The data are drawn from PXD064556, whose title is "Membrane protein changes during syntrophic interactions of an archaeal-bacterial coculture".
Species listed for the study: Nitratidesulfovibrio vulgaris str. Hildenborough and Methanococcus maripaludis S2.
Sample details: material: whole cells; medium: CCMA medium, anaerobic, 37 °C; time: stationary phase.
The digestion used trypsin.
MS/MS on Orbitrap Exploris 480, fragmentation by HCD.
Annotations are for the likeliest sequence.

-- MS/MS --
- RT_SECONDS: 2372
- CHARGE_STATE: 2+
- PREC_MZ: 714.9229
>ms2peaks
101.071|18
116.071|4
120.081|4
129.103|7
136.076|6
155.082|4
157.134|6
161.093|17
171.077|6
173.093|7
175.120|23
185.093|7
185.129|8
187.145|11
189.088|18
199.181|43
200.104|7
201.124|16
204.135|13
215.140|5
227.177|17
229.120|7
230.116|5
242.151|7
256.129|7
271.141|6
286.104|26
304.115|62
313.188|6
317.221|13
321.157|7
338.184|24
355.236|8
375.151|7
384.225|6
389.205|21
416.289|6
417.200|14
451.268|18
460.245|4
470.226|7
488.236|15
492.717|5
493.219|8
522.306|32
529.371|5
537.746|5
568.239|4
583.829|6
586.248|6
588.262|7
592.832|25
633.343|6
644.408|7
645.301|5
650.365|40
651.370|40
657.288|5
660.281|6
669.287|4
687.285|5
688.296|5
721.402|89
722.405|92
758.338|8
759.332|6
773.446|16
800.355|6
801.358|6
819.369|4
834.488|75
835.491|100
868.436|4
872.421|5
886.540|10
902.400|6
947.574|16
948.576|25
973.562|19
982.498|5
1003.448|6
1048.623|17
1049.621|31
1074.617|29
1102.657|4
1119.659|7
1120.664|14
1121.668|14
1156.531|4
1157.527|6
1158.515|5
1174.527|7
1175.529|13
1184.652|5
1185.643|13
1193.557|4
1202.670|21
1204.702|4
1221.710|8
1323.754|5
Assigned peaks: 204.135 y2 +GK, 317.221 y3 +L, 416.289 y4 +V, 529.371 y5 +L, 644.408 y6 +D, 773.446 y7 +E, 973.562 y9 +SL, 1074.617 y10 +T, 1202.670 y11 +Q, 227.177 b2 +II, 355.236 b3 +Q, 129.103 y1-18, 1184.652 y11-18, 1185.643 y11-17, 592.832 y11-18^2, 199.181 a2, 101.071 immonium Q
Best hit: IIQTSLEDLVLGK (prob. 99%)
Chemical formula: C64H113N15O21
Precursor error: +5.4 ppm
Explained intensity: 18%
Bonds covered: 9 of 12
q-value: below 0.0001
From protein: Methanogenesis marker protein 17 (MMP0656, Q6LZH2)
Neutral mass: 1427.831 Da
Order not shown by the fragments: S5-L6, G12-K13
Further peaks fit a co-eluting peptide: TSDIAGDGTTTATILAQAIYR, 3+, precursor 713.71. Ions: 175.120 y1, 189.088 b2, 304.115 b3, 338.184 y2, 417.200 b4, 451.268 y3, 488.236 b5, 522.306 y4, 650.365 y5, 721.402 y6, 834.488 y7, 947.574 y8, 1048.623 y9, 1119.659 y10